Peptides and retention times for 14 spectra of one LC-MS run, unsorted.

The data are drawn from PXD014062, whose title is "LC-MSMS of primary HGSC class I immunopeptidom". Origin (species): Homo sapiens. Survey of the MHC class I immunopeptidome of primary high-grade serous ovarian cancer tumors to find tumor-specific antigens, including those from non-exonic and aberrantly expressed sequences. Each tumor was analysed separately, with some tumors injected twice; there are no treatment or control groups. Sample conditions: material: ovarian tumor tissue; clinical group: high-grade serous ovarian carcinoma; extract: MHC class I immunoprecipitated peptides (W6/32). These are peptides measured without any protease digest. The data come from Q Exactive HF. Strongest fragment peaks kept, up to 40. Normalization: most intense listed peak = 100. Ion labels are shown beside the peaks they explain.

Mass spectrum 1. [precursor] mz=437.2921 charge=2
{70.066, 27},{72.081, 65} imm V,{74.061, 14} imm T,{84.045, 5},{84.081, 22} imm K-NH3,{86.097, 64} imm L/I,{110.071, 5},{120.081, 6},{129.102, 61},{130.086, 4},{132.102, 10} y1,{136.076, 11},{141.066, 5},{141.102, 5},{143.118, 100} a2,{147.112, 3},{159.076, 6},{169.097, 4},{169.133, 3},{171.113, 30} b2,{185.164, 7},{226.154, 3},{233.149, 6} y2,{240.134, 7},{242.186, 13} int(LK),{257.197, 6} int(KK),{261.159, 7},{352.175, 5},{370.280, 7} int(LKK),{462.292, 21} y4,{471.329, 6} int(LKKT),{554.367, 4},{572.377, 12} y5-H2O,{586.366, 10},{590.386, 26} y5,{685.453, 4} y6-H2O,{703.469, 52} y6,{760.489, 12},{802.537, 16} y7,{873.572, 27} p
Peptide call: AVLKKTTL (prob. 99%)
Retention time: 29.6 min

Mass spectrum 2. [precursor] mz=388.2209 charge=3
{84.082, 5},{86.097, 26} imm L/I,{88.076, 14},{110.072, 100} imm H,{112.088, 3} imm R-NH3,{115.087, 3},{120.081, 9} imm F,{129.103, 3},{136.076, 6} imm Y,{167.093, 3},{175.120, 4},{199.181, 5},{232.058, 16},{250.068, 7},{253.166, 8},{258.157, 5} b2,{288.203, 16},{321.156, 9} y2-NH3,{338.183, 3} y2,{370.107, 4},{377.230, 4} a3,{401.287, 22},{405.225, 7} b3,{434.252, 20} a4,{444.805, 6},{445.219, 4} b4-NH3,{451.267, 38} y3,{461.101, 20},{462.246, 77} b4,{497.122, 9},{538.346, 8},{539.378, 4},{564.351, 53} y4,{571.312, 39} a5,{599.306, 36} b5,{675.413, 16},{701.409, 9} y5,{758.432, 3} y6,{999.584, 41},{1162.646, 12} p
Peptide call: RTFGHLLRY (prob. 99%)
Retention time: 37.9 min

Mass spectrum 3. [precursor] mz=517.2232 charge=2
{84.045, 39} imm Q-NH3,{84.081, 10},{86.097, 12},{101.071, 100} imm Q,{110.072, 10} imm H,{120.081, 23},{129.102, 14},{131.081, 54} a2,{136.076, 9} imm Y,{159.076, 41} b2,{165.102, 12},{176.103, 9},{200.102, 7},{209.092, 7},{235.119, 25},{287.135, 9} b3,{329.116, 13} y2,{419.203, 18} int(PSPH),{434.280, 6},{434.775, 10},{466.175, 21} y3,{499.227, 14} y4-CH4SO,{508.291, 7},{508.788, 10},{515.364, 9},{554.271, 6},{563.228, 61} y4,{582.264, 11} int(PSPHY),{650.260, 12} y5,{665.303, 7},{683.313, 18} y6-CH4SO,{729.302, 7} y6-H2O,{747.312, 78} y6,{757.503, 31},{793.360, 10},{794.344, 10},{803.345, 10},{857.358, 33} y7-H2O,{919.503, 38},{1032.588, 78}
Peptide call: SAQPSPHYM(ox) (prob. 99%)
Retention time: 23.8 min

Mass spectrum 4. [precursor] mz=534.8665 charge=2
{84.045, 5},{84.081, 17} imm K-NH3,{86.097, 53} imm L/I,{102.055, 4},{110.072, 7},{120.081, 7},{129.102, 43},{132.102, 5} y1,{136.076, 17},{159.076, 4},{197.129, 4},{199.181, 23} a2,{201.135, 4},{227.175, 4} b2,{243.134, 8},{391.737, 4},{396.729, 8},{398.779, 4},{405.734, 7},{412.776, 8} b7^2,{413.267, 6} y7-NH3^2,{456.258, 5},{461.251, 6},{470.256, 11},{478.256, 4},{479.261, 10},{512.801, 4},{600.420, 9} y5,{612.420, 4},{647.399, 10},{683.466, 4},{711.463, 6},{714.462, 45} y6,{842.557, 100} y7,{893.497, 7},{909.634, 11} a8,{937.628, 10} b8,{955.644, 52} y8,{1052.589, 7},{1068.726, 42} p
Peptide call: ILKNKRAIL (prob. 99%)
Retention time: 30.7 min

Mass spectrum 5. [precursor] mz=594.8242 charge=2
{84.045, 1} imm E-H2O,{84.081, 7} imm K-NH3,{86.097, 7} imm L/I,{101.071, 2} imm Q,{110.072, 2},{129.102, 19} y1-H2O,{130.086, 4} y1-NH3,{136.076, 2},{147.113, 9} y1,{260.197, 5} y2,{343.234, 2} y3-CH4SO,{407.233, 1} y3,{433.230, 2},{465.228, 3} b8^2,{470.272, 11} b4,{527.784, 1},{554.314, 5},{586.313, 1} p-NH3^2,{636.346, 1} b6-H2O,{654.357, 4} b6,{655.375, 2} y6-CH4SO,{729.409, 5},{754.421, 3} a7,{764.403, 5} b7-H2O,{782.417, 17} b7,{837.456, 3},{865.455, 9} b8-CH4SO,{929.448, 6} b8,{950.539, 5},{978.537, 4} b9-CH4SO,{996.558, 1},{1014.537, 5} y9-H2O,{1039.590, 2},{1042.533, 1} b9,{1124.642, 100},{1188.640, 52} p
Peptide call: RLAEPSQM(ox)LK (prob. 99%)
Retention time: 27.8 min

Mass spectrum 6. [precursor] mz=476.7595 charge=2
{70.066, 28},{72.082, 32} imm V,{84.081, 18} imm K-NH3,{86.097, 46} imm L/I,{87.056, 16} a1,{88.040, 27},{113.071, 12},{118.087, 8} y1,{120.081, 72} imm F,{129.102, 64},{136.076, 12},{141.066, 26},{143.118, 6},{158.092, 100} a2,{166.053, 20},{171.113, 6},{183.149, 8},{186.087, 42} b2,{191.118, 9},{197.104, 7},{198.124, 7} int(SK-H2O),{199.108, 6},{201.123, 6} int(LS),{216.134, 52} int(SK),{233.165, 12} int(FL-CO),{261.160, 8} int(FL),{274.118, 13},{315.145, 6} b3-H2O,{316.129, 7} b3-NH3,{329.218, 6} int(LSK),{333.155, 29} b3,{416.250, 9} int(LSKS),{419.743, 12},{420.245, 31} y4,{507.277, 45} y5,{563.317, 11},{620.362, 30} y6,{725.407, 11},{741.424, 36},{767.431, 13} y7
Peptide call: NAFLSKSSV (prob. 99%)
Retention time: 36.6 min

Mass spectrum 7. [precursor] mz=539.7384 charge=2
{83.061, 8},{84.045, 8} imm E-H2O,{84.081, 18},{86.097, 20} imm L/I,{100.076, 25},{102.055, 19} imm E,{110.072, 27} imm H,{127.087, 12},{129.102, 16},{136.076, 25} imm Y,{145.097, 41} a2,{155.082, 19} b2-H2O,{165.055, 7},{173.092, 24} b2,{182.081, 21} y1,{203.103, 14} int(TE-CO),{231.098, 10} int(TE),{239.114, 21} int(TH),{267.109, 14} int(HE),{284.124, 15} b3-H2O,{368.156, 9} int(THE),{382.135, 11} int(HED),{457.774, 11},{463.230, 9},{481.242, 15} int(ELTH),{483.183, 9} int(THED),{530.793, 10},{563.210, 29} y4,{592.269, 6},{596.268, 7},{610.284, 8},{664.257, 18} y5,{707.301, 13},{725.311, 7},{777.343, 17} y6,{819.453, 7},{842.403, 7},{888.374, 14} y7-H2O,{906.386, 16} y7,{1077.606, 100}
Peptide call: ATELTHEDY (prob. 99%)
Retention time: 30.6 min

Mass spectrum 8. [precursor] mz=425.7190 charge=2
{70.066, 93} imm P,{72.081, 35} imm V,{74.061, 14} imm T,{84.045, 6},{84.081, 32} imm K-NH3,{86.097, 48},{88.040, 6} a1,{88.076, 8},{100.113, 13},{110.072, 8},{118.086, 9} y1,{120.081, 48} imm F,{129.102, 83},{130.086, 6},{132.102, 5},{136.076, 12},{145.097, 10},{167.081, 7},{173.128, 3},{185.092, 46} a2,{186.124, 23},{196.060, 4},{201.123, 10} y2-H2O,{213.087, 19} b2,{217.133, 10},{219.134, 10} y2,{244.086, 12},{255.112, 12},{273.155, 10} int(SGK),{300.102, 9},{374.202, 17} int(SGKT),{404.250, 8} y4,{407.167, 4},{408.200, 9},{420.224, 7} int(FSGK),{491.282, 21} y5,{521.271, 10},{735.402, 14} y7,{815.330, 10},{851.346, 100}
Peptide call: DPFSGKTV (prob. 99%)
Retention time: 34.4 min

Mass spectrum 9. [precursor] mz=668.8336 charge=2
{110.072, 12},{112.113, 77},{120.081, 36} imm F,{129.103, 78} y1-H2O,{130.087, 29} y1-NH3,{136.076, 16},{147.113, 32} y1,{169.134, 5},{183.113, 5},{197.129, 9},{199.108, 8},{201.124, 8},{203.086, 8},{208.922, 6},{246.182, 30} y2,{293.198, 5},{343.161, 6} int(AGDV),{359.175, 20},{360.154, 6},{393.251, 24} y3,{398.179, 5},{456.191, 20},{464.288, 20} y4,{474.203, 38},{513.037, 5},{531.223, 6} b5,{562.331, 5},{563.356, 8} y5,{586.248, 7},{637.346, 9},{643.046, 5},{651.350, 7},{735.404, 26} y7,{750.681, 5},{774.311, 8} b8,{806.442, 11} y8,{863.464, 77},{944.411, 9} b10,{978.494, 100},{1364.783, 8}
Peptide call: CLAENAGDVAFVK (prob. 99%)
Retention time: 37.1 min

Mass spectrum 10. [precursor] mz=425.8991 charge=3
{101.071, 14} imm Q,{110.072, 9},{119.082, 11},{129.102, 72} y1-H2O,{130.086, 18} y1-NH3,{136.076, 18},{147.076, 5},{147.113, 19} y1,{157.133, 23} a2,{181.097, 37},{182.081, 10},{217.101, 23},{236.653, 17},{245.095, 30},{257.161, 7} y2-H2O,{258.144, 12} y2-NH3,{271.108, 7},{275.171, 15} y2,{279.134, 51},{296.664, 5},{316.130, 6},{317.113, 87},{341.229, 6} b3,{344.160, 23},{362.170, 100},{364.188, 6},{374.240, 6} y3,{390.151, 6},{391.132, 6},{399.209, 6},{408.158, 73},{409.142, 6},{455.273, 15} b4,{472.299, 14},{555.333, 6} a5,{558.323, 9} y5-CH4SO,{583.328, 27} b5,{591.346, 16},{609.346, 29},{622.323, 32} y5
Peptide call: ALRNQATM(ox)VQK (prob. 99%)
Retention time: 22.2 min

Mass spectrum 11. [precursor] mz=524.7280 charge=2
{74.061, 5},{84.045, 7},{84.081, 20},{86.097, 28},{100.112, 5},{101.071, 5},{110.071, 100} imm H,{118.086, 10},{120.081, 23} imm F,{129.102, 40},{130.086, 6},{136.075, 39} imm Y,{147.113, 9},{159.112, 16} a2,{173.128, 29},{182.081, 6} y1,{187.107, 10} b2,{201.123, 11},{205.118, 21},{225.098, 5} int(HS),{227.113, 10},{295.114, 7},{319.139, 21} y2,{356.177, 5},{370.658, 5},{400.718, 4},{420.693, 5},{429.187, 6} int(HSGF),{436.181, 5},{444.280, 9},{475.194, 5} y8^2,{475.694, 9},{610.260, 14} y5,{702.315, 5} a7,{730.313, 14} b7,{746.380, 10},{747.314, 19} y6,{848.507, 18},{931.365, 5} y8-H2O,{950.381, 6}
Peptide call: VSDHSGFHY (prob. 99%)
Retention time: 31.5 min

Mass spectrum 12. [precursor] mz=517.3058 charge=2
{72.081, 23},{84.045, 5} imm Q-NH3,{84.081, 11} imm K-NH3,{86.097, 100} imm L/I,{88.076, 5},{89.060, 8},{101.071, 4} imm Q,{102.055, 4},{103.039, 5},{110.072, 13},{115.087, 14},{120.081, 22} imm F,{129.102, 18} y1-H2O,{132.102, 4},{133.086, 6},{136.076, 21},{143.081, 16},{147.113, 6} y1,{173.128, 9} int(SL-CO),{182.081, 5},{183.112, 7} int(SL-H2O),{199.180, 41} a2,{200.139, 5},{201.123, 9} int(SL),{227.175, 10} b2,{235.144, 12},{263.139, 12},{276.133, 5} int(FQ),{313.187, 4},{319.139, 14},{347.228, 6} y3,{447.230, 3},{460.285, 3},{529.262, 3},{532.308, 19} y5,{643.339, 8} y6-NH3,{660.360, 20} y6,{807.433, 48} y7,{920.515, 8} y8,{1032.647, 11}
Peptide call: IIFQGQSLK (prob. 99%)
Retention time: 39.1 min

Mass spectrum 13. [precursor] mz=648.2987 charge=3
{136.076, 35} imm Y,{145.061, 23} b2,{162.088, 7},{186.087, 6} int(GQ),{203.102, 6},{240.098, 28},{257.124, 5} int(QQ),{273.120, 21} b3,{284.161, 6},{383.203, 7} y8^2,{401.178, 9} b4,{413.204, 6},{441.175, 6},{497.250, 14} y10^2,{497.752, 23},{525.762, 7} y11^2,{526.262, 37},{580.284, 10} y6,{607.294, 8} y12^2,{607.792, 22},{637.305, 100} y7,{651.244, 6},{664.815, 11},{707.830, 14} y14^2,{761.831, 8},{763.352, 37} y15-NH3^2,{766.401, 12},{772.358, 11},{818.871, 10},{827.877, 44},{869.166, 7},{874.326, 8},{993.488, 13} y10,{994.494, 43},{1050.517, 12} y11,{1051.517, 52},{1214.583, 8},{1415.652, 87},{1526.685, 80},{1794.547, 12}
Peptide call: SGQQQSNYGPMKGGSFGGR (prob. 99%)
Retention time: 32.3 min

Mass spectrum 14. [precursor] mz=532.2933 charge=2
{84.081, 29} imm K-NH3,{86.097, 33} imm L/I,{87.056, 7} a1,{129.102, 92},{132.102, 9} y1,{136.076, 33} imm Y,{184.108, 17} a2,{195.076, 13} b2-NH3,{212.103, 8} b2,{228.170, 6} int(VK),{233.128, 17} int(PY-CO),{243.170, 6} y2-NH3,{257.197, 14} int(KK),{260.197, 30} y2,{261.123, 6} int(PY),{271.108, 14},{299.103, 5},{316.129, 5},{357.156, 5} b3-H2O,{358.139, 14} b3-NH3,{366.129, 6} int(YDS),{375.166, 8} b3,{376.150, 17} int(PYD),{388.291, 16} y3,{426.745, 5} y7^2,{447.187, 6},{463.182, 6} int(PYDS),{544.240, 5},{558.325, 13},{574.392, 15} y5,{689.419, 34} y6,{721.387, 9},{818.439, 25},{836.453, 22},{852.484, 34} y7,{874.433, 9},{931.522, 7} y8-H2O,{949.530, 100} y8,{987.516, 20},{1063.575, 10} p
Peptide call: NPYDSVKKI (prob. 99%)
Retention time: 32.9 min